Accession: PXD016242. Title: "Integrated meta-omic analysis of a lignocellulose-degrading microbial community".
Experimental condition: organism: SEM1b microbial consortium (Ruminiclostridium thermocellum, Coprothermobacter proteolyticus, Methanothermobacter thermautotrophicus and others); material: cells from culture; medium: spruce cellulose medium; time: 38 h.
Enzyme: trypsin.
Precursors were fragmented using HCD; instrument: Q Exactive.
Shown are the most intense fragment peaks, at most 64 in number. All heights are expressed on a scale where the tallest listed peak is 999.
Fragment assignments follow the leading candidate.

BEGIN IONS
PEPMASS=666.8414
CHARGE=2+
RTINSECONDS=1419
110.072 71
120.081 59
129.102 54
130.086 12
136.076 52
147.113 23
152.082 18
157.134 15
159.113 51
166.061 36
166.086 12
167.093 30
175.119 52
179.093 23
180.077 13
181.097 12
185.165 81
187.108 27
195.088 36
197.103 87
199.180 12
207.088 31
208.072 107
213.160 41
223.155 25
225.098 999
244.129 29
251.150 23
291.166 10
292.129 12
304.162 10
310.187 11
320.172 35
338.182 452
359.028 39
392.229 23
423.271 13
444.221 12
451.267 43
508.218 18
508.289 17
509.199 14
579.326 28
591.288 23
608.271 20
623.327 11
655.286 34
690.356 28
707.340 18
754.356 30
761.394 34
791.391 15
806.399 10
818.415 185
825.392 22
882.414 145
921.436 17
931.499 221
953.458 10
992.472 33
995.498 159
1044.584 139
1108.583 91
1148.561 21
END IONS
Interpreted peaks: 110.072 (immonium H) | 120.081 (immonium F) | 175.119 (y1+) | 197.103 (a2+) | 207.088 (b2-H2O+) | 223.155 (internal-HI-CO) | 225.098 (b2+) | 251.150 (internal-HI) | 304.162 (y2+) | 310.187 (a3+) | 320.172 (b3-H2O+) | 338.182 (b3+) | 423.271 (a4+) | 444.221 (y4-CH4SO+) | 451.267 (b4+) | 508.218 (y4+) | 508.289 (b5+) | 579.326 (b6+) | 591.288 (y5-CH4SO+) | 623.327 (y11++) | 655.286 (y5+) | 690.356 (y6-CH4SO+) | 754.356 (y6+) | 761.394 (y7-CH4SO+) | 818.415 (y8-CH4SO+) | 825.392 (y7+) | 882.414 (y8+) | 931.499 (y9-CH4SO+) | 995.498 (y9+) | 1044.584 (y10-CH4SO+) | 1108.583 (y10+)
Proposed sequence: SHILGAVFGM(+15.99)ER
Assignment confidence: 99%
Lower-ranked matches: none
PTMs: oxidation on M10 | Calculated monoisotopic mass: 1331.6656 Da | Intensity explained: 77% | Cleavages seen: 10 of 11 | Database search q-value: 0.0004 | Source protein: LarA-like N-terminal domain-containing protein (Cst_c25250, L7VRR9) | Location: 199-210 | Taxon: Thermoclostridium stercorarium | Stretches of unproven order: G9-M10